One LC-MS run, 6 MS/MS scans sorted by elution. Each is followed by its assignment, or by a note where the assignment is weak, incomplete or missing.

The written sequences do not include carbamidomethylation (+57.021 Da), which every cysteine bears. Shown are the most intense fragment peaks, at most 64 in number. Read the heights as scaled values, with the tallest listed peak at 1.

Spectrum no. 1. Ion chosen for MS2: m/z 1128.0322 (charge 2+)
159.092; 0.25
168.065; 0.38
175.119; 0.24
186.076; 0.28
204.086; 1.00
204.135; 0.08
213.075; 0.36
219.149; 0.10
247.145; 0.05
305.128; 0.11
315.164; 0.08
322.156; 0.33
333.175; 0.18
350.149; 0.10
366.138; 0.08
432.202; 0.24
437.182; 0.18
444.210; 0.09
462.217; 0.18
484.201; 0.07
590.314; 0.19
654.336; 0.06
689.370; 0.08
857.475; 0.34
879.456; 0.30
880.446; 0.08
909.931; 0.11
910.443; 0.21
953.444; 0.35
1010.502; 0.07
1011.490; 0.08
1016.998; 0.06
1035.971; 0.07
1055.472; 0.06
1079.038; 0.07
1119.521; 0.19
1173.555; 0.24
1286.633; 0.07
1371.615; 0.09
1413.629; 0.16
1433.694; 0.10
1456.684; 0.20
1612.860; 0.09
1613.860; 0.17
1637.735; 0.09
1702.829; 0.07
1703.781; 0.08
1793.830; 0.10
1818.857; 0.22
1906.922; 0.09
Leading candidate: unknown

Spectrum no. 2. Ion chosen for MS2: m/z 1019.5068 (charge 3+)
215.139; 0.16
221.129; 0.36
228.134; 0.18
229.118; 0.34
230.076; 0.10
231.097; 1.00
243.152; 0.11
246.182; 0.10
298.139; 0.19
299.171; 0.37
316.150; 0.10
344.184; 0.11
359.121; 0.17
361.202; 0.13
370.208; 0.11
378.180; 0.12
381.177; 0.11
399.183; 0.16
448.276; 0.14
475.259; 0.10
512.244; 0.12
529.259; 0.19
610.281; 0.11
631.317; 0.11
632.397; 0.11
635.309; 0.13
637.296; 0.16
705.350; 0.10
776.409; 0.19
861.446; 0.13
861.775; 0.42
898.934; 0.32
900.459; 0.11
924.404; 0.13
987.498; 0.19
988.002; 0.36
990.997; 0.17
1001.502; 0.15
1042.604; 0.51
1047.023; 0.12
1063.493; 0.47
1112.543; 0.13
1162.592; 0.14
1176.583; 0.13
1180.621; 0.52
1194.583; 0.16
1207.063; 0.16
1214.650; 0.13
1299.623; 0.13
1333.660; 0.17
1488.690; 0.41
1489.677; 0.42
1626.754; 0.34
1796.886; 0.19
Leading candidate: DSITEWTIQAIGISEDDGPHIAESKDVK at M+2 - 85%
Fragment ions: 246.182 y2, 298.139 b3-H2O, 316.150 b3, 344.184 y3-NH3, 361.202 y3, 370.208 QAIG internal, 399.183 b4-H2O, 635.309 PHIAES internal, 776.409 y7, 898.934 y17^2, 990.997 y19^2, 1180.621 y11, 1626.754 y15, 1796.886 y17

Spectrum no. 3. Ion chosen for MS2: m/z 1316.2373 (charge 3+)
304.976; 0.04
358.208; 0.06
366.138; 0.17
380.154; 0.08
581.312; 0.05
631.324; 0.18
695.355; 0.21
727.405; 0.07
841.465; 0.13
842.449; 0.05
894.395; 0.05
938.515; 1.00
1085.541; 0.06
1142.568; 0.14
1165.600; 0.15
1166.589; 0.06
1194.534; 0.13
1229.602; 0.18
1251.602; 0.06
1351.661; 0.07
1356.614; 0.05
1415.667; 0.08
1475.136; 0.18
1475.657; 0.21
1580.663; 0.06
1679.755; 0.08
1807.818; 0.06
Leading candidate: FTCDTGYVLHGAEEVQCFGN(+0.98)NMWSGM(+15.99)PPICINPK - 40%; FTCDTGYVLHGAEEVQCFGNN(+0.98)MWSGM(+15.99)PPICINPK - 35%; FTCDTGYVLHGAEEVQ(+0.98)CFGNNMWSGM(+15.99)PPICINPK - 5%; FTCDTGYVLHGAEEVQCFGNNMWSGM(+15.99)PPICINPK at M+1 - 5%
The extra dalton could be deamidation or an isotope peak.
Fragment ions for the first candidate: 358.208 y3, 581.312 PPICI internal, 631.324 y5, 695.355 PPICIN internal, 841.465 y7, 938.515 y8, 1085.541 y9, 1142.568 y10, 1165.600 y11-CH4SO, 1194.534 b10, 1229.602 y11, 1415.667 y12, 1580.663 b14, 1679.755 b15, 1807.818 b16

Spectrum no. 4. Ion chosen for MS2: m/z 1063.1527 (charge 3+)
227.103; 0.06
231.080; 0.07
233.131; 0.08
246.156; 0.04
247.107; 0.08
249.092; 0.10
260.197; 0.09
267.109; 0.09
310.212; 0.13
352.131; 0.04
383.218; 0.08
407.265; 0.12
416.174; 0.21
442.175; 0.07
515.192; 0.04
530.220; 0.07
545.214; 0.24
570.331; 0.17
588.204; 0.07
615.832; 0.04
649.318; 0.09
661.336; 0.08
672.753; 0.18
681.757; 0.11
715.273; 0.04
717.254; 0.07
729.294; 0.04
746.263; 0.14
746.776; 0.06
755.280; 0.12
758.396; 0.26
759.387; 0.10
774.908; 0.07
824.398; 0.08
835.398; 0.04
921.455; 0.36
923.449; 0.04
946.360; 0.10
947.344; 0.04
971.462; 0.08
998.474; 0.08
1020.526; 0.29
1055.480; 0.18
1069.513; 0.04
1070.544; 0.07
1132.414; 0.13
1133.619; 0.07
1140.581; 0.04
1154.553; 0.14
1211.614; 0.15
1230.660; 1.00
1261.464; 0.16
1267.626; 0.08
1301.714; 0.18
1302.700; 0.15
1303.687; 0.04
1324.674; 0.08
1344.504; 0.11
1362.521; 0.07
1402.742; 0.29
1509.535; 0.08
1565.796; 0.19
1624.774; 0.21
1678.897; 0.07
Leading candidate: MFN(-17.03)EPQGCGEQTM(+15.99)IYTAPIVYGMYFLK - 45%; MFNEPQGCGEQ(-17.03)TM(+15.99)IYTAPIVYGMYFLK - 15%; MFNEPQ(-17.03)GCGEQTM(+15.99)IYTAPIVYGMYFLK - 10%
The doubt is over which residue is modified.
Fragment ions for the first candidate: 227.103 EP internal, 231.080 TM(+15.99)-H2O internal, 249.092 TM(+15.99) internal, 260.197 y2, 310.212 PIV internal, 352.131 YGM internal, 407.265 y3, 570.331 y4, 615.832 y10^2, 661.336 PIVYGM internal, 758.396 y6, 774.908 y13-NH3^2, 921.455 y7, 947.344 b8, 1020.526 y8, 1133.619 y9, 1230.660 y10, 1261.464 b11, 1301.714 y11, 1344.504 b12-H2O, 1362.521 b12, 1402.742 y12, 1509.535 b13, 1565.796 y13, 1678.897 y14

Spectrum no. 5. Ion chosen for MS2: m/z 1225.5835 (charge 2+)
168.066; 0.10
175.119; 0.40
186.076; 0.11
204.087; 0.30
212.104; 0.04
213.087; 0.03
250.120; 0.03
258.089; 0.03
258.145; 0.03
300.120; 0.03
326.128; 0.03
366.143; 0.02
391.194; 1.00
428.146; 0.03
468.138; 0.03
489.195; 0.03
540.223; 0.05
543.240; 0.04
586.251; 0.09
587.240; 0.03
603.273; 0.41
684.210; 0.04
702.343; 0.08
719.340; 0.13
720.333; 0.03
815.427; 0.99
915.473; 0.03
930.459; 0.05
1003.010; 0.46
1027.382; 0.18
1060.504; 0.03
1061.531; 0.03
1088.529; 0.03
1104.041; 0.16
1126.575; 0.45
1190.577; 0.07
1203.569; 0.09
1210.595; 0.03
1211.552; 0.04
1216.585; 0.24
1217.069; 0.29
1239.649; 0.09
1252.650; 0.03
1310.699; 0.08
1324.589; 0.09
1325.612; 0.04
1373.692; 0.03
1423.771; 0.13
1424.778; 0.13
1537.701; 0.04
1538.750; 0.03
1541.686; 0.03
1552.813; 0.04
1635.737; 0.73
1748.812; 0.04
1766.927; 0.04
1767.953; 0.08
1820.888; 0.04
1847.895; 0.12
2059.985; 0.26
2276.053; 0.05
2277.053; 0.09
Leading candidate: no confident match

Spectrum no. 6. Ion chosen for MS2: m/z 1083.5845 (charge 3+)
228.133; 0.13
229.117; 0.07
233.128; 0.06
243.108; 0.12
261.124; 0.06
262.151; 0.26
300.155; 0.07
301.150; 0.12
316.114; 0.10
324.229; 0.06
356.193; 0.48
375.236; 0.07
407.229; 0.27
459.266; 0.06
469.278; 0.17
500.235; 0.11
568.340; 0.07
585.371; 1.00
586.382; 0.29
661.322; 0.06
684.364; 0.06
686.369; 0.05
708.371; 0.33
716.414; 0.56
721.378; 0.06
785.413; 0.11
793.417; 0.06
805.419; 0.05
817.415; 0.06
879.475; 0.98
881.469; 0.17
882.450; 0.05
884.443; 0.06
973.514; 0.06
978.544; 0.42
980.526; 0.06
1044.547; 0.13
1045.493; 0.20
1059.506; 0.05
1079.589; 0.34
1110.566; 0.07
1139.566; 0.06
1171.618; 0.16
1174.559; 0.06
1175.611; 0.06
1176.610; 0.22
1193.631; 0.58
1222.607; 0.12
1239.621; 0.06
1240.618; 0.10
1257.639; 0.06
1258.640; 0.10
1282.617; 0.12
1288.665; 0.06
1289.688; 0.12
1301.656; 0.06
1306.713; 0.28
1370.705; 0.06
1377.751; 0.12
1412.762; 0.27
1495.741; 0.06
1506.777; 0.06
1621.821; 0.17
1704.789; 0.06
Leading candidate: DLM(+15.99)ATNGVIHVIDDVIIPDEALNILELASK at M+1 - 25%; SLNIELM(+15.99)VFKKLDLPDSTALSISILASESP at M+1 - 20%; DLM(+15.99)ATN(+0.98)GVIHVIDDVIIPDEALNILELASK - 5%
Fragment ions for the first candidate: 229.117 b2, 1412.762 y13

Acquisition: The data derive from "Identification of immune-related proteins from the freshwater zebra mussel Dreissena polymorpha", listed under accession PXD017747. This sample is of Dreissena polymorpha origin. The study looks for immune proteins of the zebra mussel Dreissena polymorpha by exposing pooled hemolymph ex vivo for 4 h to the protozoan Cryptosporidium parvum or to RNA poly I:C (a virus mimic), against unexposed controls. Hemocytes and plasma were analysed separately by label-free shotgun proteomics, with five replicates per condition and compartment. Enzyme: trypsin. Which instrument? Q Exactive HF.